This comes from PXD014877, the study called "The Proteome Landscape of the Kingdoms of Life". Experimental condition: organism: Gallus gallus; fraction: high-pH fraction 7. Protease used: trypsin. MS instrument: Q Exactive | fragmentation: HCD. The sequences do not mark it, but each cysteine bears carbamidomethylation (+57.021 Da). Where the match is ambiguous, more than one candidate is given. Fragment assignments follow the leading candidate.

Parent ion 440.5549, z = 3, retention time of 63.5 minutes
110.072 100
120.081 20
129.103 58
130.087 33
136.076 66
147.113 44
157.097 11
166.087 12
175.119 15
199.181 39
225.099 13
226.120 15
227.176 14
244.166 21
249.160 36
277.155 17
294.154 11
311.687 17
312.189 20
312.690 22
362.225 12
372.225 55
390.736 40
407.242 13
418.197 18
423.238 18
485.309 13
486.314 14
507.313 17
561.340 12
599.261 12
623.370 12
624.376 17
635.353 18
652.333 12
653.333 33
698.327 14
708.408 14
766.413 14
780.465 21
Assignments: y1 (175.119), y5 (561.340), y6 (708.408), y7++ (423.238), Imm-H (110.072), Imm-F (120.081)
Plausible peptides: {"INCSHFTTIAR": "65%"}